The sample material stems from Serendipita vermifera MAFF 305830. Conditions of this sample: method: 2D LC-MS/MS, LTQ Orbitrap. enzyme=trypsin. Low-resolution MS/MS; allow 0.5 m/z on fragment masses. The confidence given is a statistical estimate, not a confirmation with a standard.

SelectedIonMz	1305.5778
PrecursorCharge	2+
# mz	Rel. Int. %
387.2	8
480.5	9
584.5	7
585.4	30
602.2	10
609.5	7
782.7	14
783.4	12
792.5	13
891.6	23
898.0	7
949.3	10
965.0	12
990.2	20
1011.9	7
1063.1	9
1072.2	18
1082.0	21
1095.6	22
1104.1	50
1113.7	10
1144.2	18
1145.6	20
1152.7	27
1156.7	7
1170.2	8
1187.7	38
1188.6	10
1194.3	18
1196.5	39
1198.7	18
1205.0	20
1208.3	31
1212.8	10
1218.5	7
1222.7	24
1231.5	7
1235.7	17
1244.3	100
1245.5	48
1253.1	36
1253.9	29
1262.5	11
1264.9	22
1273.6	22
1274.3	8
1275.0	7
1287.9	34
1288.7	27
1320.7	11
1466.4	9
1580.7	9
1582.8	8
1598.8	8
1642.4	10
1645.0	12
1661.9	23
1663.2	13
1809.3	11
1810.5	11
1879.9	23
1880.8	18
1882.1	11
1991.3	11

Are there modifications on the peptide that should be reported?
Yes, it has oxidation on M8.

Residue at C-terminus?
Serine (S)

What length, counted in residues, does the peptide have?
The peptide is 24 residues long.

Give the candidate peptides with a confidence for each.
SNPSQAIM(+15.99)NADSHEYFAENTPALS (0.98)

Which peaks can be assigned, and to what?
387.2 -> y4+ | 584.5 -> y6-H2O+ | 585.4 -> b6+ | 949.3 -> y9+ | 1095.6 -> y10-NH3+ | 1145.6 -> b11+ | 1156.7 -> y21++ | 1187.7 -> b22-H2O++ | 1196.5 -> b22++ or y22-H2O++ | 1205.0 -> y22++ | 1244.3 -> b23-H2O++ | 1253.1 -> b23++ or y23-H2O++ | 1262.5 -> y23++ | 1580.7 -> y14+ | 1661.9 -> b15+ | 1879.9 -> b17+ | 1880.8 -> b17+ iso1

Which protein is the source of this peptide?
Lysine-specific metallo-endopeptidase domain-containing protein (M408DRAFT_60879, A0A0C3BNI3), residues 292 to 315.

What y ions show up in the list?
y4, y9, y14, y21, y22 and y23.

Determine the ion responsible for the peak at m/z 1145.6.
The ion b11+ gives the peak at m/z 1145.6; it corresponds to the first 11 residues (SNPSQAIMNAD), charge 1+.

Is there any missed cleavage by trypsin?
None present.